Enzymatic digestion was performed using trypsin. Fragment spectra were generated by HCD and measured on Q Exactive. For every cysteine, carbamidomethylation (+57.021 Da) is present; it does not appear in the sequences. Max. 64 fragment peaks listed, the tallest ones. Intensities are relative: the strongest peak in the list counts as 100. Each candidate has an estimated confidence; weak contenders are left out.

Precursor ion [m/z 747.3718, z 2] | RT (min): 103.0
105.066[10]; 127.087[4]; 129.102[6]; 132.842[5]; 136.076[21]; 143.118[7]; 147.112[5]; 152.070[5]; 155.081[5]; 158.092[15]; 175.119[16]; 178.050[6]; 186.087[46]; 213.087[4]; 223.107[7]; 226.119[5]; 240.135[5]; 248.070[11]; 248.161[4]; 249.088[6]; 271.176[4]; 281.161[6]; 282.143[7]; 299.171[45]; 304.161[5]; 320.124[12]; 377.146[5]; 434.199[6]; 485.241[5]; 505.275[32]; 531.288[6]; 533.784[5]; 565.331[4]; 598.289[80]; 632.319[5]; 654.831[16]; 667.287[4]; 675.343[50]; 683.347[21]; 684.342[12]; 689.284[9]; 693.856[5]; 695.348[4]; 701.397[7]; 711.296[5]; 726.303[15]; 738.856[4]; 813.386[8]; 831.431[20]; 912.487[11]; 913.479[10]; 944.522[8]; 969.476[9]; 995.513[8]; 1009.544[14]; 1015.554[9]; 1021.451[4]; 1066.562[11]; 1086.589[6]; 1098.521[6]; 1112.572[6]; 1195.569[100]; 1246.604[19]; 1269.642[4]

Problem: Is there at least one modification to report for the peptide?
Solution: The answer is no.

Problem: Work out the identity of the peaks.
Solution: 1195.569 -> y11; 598.289 -> y11++; 186.087 -> b2; 299.171 -> b3; 654.831 -> y12++; 175.119 -> y1; 158.092 -> a2; 684.342 -> y6; 969.476 -> y9; 813.386 -> y7; 282.143 -> b3-NH3; 434.199 -> y4; 281.161 -> b3-H2O; 1098.521 -> y10; 485.241 -> y9++; 738.856 -> precursor-NH3++; 271.176 -> a3

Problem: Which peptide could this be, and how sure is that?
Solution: NALPEGVEHLSGDR, 0.99

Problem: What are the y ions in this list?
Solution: y1, y4, y6, y7, y9, y10, y11 and y12.

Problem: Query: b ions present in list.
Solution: b2 and b3.

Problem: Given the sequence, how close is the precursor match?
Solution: Error in ppm: +1.4 (calculated m/z 747.3708).

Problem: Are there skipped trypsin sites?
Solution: No, none.